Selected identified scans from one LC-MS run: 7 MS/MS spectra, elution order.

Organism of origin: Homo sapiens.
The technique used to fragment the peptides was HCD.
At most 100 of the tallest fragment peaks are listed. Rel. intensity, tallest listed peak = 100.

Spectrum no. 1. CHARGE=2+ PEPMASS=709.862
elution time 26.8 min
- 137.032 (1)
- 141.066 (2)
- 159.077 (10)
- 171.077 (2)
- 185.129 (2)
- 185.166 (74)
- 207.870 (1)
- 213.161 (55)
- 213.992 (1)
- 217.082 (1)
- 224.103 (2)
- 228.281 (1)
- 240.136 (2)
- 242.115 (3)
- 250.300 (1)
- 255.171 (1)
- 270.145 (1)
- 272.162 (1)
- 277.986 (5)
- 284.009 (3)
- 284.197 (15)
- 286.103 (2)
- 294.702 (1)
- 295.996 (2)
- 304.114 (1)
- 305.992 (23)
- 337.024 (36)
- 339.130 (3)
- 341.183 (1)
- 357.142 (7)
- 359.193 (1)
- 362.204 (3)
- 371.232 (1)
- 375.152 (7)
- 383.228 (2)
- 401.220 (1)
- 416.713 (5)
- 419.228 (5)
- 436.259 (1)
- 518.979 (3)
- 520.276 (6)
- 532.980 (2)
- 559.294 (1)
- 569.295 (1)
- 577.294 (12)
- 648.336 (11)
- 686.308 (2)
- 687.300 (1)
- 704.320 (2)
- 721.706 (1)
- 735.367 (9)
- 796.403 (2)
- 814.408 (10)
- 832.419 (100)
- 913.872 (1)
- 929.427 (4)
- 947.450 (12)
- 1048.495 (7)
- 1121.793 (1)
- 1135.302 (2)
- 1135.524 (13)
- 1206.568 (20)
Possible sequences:
1) VIASTDPSAGTGSQK	secure
PTMs: none
Precursor neutral mass: 1417.709 Da
What each peak is:
mz,ion
832.419,y9
185.166,a2
213.161,b2
1206.568,y13
284.197,b3
1135.524,y12
947.450,y10
577.294,y6
648.336,y7
814.408,y9-H2O
159.077,AS internal
735.367,y8
1048.495,y11
375.152,ASTD internal
520.276,y5
419.228,y4
416.713,y9++
929.427,y10-H2O
362.204,y3
185.129,IA internal
141.066,AS-H2O internal
286.103,STD-H2O internal
569.295,b6-H2O
559.294,y6-H2O
272.162,IAS internal
217.082,TD internal
401.220,y4-H2O
371.232,b4
304.114,STD internal

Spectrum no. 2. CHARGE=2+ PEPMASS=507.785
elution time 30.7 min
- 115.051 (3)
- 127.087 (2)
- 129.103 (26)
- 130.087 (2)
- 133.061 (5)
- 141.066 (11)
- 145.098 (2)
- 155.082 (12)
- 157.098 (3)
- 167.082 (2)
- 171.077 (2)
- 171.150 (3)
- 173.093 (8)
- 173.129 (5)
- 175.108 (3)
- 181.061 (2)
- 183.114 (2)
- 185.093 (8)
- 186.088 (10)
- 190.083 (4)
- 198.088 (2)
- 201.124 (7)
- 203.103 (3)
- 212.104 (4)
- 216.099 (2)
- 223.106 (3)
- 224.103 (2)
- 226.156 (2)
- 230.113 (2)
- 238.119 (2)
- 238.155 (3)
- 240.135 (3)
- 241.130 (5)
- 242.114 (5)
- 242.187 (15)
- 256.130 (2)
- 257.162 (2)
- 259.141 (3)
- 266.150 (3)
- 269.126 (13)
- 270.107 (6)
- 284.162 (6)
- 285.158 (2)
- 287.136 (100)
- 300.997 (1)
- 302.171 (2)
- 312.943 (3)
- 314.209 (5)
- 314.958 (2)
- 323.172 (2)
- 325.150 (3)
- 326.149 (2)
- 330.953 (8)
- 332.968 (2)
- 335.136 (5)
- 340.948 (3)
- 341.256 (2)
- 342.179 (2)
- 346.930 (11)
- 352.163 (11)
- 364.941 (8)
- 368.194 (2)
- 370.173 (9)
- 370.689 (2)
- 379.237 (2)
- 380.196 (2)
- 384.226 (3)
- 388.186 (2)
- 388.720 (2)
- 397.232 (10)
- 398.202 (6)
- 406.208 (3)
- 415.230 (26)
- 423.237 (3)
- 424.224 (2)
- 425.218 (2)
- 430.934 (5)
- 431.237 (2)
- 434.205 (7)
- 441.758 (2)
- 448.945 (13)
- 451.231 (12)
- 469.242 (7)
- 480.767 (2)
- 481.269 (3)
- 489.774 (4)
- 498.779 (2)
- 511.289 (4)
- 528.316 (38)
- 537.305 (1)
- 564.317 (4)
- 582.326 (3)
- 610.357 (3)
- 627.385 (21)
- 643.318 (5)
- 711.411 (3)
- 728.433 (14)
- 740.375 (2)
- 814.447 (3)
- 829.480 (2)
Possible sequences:
1) GGATTVLKPGN	secure
PTMs: none
Precursor neutral mass: 1013.555 Da
What each peak is:
mz,ion
287.136,b4
528.316,y5
415.230,y4
627.385,y6
242.187,LK internal
728.433,b8
269.126,b4-H2O
155.082,PG internal
186.088,b3
370.173,b5-H2O
185.093,TT-H2O internal
173.093,AT internal
469.242,b6-H2O
201.124,TV internal
398.202,y4-NH3
270.107,y3-NH3
284.162,TTV-H2O internal
314.209,TVL internal
173.129,TV-CO internal
133.061,y1
190.083,y2
511.289,y5-NH3
212.104,GAT-H2O internal
610.357,y6-NH3
711.411,b8-NH3
175.108,TT-CO internal
203.103,TT internal
582.326,b7-H2O
259.141,a4
115.051,b2
441.758,b10++
341.256,VLK internal
230.113,GAT internal
302.171,TTV internal
127.087,PG-CO internal
829.480,y8
388.186,b5
145.098,AT-CO internal
183.114,TV-H2O internal
226.156,KP internal
498.779,parent-H2O++

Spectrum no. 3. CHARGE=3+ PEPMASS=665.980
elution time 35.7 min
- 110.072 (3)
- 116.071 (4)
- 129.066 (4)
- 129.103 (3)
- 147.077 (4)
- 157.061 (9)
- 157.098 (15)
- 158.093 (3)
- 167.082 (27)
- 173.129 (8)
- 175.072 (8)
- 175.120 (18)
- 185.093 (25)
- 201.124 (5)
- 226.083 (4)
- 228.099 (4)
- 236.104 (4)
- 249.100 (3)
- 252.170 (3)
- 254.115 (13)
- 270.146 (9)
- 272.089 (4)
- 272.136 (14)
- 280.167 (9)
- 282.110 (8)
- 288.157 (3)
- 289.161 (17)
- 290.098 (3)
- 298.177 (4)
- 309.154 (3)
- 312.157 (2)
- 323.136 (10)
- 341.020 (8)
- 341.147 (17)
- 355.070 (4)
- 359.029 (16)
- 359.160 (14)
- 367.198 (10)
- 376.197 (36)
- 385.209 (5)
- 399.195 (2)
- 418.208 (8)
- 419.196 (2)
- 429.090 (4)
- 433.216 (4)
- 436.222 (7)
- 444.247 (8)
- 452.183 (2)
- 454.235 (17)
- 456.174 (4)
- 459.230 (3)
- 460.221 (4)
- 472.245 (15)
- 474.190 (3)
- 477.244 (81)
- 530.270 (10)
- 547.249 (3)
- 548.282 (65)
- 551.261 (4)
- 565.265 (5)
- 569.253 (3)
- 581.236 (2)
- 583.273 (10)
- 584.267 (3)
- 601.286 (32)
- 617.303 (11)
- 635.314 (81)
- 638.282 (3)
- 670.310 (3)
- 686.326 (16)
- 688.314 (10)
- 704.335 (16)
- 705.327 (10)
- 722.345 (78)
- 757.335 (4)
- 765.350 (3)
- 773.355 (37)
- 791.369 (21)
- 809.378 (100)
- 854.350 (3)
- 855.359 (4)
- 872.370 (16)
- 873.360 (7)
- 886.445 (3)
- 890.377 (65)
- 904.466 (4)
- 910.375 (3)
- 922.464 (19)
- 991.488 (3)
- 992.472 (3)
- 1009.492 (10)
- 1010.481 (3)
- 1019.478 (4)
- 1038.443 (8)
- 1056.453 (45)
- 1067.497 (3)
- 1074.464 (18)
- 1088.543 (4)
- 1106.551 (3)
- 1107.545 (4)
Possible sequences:
1) PSSSIESSDPSLSSSATSNR	secure
PTMs: none
Precursor neutral mass: 1994.918 Da
What each peak is:
mz,ion
809.378,y8
477.244,y4
635.314,y6
722.345,y7
548.282,y5
890.377,b9
1056.453,b11-H2O
376.197,y3
601.286,b6
167.082,b2-H2O
185.093,b2
791.369,y8-H2O
922.464,y9
1074.464,b11
175.120,y1
341.147,b4-H2O
454.235,b5-H2O
289.161,y2
872.370,b9-H2O
704.335,y7-H2O
472.245,b5
157.098,a2
272.136,y2-NH3
359.160,b4
254.115,b3-H2O
617.303,y6-H2O
530.270,y5-H2O
1009.492,y10
688.314,b7
583.273,b6-H2O
270.146,SSI-H2O internal
280.167,PSL-H2O internal
157.061,SS-H2O internal
444.247,a5
173.129,SI-CO internal
175.072,SS internal
385.209,PSLS internal
201.124,SI internal
460.221,y4-NH3
757.335,b8-H2O
272.089,SSD-H2O internal
147.077,SS-CO internal
1107.545,y11 M+1
298.177,PSL internal
1088.543,y11-H2O
992.472,y10-NH3
288.157,SSI internal
459.230,y4-H2O
309.154,y6-H2O++
991.488,y10-H2O
1106.551,y11
158.093,y1-NH3
290.098,SSD internal
670.310,b7-H2O

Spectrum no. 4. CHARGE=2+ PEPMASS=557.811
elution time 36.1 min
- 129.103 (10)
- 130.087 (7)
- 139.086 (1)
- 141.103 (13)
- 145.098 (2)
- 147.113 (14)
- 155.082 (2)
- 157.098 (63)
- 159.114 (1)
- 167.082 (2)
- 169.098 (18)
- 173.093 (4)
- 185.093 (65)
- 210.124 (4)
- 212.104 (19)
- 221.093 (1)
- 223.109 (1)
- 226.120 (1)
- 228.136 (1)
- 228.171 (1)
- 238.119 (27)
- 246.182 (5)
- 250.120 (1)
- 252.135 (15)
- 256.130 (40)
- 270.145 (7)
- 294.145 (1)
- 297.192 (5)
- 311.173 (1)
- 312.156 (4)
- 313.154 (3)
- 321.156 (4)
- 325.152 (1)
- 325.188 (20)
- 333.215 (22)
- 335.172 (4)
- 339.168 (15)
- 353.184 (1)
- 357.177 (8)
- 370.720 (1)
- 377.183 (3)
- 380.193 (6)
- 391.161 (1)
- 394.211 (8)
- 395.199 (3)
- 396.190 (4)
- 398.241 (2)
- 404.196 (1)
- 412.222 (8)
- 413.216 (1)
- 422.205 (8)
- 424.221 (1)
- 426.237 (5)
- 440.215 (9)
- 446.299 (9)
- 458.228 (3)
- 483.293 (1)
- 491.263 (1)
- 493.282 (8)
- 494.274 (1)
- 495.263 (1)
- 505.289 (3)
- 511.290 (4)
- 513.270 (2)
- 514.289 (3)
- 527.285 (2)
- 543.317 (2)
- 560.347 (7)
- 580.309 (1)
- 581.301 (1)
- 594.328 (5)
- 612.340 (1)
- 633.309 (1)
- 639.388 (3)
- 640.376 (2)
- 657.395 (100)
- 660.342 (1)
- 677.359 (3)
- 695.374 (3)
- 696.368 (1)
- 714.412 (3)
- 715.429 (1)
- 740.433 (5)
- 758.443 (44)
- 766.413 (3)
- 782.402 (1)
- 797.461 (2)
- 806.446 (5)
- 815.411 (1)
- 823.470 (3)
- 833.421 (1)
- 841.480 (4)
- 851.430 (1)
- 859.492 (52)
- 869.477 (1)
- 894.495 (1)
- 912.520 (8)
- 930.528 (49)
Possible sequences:
1) SPATTPNISVK	secure
PTMs: none
Precursor neutral mass: 1113.607 Da
What each peak is:
mz,ion
657.395,y6
185.093,b2
157.098,a2
859.492,y8
930.528,y9
758.443,y7
256.130,b3
238.119,b3-H2O
333.215,y3
325.188,PNI internal
212.104,PN internal
169.098,PA internal
252.135,PAT-H2O internal
339.168,b4-H2O
147.113,y1
141.103,PA-CO internal
129.103,y1-H2O
446.299,y4
440.215,b5-H2O
912.520,y9-H2O
412.222,PNIS internal
357.177,b4
130.087,y1-NH3
270.145,PAT internal
560.347,y5
246.182,y2
426.237,TPNI internal
740.433,y7-H2O
841.480,y8-H2O
511.290,PNISV internal
173.093,AT internal
639.388,y6-H2O
505.289,y10-H2O++
458.228,b5
313.154,TPN internal
145.098,AT-CO internal
155.082,AT-H2O internal
543.317,y5-NH3
167.082,b2-H2O
370.720,y7-H2O++
851.430,b9-H2O
228.171,y2-H2O
782.402,b8
228.136,a3

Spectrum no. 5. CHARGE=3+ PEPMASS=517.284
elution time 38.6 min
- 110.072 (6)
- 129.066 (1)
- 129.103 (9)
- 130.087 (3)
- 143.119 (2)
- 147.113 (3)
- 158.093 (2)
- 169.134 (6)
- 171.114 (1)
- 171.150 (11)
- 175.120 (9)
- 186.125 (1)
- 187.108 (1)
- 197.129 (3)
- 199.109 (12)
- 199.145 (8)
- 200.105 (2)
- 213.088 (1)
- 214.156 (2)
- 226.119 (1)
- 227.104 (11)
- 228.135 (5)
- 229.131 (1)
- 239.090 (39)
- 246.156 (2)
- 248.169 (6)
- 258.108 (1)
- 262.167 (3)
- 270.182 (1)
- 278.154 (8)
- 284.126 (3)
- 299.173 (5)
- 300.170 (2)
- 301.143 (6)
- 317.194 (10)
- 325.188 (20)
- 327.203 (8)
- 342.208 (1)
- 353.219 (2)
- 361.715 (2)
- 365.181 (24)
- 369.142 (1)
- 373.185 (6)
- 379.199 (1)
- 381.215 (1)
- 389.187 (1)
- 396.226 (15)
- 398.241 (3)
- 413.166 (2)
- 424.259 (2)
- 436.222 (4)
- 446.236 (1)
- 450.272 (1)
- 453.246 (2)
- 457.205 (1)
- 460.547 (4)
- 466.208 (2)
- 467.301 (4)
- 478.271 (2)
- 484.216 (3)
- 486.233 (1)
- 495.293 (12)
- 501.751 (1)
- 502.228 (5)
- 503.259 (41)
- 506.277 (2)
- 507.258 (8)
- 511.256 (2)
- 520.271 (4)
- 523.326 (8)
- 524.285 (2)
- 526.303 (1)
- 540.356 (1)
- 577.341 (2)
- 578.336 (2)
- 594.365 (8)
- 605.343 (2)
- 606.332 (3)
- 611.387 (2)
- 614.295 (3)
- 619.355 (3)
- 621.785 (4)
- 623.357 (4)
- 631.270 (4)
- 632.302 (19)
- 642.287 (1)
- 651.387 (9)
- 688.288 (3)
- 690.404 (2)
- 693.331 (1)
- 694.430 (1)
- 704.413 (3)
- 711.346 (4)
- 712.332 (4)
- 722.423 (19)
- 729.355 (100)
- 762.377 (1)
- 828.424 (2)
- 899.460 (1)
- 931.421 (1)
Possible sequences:
1) VVQPVQAVPEGEAAR	secure
PTMs: none
Precursor neutral mass: 1548.830 Da
What each peak is:
mz,ion
729.355,y7
503.259,y5
365.181,y7++
325.188,VQP internal
632.302,y6
722.423,b7
396.226,PVQA internal
199.109,PE-CO internal
495.293,PVQAV internal
227.104,PE internal
171.150,a2
317.194,y3
651.387,b6
175.120,y1
523.326,b5
327.203,b3
199.145,b2
169.134,PV-CO internal
299.173,VQA internal
228.135,VQ internal
712.332,y7-NH3
711.346,y7-H2O
704.413,b7-H2O
614.295,y6-H2O
197.129,PV internal
398.241,VQAV internal
284.126,PEG internal
424.259,b4
413.166,PEGE internal
828.424,y8
143.119,AV-CO internal
246.156,y2
200.105,QA internal
300.170,y3-NH3
453.246,QPVQ internal
158.093,y1-NH3
446.236,y4
899.460,y9
258.108,GEA internal
229.131,y2-NH3
694.430,a7
486.233,y5-NH3
171.114,AV internal
226.119,QP internal

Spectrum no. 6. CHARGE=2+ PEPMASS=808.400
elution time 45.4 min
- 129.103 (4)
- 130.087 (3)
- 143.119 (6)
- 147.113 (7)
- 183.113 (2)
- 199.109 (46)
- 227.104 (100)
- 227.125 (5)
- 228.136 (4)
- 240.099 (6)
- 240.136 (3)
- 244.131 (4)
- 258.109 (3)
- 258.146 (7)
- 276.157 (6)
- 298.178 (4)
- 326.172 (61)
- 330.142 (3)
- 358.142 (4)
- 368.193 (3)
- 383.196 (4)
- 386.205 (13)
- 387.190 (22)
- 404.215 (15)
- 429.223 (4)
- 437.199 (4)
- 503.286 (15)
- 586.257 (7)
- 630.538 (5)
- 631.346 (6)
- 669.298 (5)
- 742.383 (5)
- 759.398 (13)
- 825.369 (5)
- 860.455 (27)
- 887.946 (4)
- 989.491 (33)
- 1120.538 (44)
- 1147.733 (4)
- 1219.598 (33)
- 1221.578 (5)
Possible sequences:
1) GIPEVMETQQVQEK	probable
PTMs: none
Precursor neutral mass: 1614.785 Da
What each peak is:
mz,ion
227.104,PE internal
326.172,PEV internal
199.109,PE-CO internal
1120.538,y9
989.491,y8
1219.598,y10
860.455,y7
387.190,y3-NH3
503.286,y4
404.215,y3
759.398,y6
386.205,y3-H2O
258.146,y2-H2O
147.113,y1
586.257,PEVME internal
276.157,y2
143.119,a2
631.346,y5
240.099,QE-H2O internal
742.383,y6-NH3
228.136,QV internal
129.103,y1-H2O
130.087,y1-NH3
258.109,QE internal

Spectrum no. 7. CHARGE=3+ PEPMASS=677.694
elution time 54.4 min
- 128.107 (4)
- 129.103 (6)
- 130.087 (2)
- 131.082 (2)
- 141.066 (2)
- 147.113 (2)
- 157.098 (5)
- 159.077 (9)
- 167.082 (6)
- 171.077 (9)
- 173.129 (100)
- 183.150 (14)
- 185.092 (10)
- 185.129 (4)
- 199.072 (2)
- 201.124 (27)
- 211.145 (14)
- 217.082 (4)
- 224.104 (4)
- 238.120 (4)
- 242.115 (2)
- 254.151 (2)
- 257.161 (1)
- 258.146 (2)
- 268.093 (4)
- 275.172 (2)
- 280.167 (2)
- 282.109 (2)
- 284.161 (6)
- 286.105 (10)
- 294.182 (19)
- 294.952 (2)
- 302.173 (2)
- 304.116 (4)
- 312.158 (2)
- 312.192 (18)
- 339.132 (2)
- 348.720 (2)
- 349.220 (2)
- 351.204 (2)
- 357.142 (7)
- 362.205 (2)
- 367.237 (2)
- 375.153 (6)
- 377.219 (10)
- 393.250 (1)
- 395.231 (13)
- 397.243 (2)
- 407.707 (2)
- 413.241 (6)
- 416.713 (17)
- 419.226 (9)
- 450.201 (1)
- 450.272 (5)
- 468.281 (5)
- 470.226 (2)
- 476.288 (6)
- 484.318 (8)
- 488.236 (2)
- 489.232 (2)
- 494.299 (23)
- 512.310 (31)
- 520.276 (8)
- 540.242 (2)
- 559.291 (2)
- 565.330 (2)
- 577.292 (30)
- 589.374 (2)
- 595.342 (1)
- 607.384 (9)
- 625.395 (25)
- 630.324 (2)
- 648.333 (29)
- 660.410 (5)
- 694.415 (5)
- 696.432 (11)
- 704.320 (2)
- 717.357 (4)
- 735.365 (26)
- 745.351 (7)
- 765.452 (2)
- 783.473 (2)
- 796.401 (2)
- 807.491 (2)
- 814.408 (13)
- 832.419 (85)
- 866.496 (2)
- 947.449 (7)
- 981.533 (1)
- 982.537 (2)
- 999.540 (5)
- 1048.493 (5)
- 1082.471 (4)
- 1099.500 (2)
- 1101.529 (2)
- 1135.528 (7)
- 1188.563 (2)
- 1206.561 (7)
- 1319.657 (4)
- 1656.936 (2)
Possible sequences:
1) TVPLTTVIASTDPSAGTGSQK	secure
PTMs: none
Precursor neutral mass: 2030.060 Da
What each peak is:
mz,ion
173.129,a2
832.419,y9
512.310,b5
577.292,y6
648.333,y7
201.124,b2
735.365,y8
625.395,PLTTVI internal
494.299,b5-H2O
294.182,PLT-H2O internal
312.192,PLT internal
416.713,y9++
211.145,PL internal
183.150,PL-CO internal
814.408,y9-H2O
185.092,PS internal
286.105,STD-H2O internal
419.226,y4
159.077,AS internal
484.318,a5
520.276,y5
1135.528,y12
947.449,y10
1206.561,y13
129.103,y1-H2O
413.241,PLTT internal
375.153,ASTD internal
284.161,TTV-H2O internal
167.082,PS-H2O internal
694.415,b7-H2O
157.098,PS-CO internal
1048.493,y11
304.116,STD internal
717.357,y8-H2O
217.082,TD internal
1319.657,y14
185.129,IA internal
362.205,y3
280.167,b3-H2O
147.113,y1
199.072,TD-H2O internal
302.173,TTV internal
407.707,y9-H2O++
559.291,y6-H2O
130.087,y1-NH3
1188.563,y13-H2O
131.082,AS-CO internal
258.146,y2-NH3
630.324,y7-H2O
275.172,y2
141.066,AS-H2O internal
393.250,b4-H2O
257.161,y2-H2O
595.342,b6-H2O